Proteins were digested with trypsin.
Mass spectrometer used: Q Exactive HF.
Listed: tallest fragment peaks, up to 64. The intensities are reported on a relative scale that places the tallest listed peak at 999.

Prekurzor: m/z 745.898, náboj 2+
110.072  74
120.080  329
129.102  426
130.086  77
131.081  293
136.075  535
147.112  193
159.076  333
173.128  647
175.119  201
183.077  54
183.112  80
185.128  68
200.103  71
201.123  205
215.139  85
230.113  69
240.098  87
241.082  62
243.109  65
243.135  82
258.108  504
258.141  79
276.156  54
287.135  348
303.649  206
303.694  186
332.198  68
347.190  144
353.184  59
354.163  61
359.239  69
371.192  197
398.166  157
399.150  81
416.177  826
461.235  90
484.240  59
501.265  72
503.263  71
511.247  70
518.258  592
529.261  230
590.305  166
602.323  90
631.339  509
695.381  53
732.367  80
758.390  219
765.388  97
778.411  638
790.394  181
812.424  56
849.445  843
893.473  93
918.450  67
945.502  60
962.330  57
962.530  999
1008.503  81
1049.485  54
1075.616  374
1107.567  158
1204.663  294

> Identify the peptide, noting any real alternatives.
SAQEIIAFIGNAEK (very strong, 99%)

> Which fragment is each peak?
mz,ion
120.080,immonium F
129.102,y1-H2O
130.086,y1-NH3
131.081,a2
147.112,y1
159.076,b2
185.128,internal-IA
200.103,internal-AQ
215.139,internal-EI-CO
230.113,internal-QE-CO
240.098,internal-QE-H2O
243.109,internal-GNA
243.135,internal-EI
258.108,internal-QE
258.141,y2-H2O
276.156,y2
287.135,b3
332.198,internal-IAF
347.190,y3
353.184,internal-QEI-H2O
371.192,internal-QEI
398.166,b4-H2O
399.150,b4-NH3
416.177,b4
461.235,y4
501.265,a5
511.247,b5-H2O
518.258,y5
529.261,b5
631.339,y6
695.381,b7-H2O
778.411,y7
849.445,y8
945.502,y9-NH3
962.530,y9
1075.616,y10
1204.663,y11

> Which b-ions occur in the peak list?
b2, b3, b4 and b5.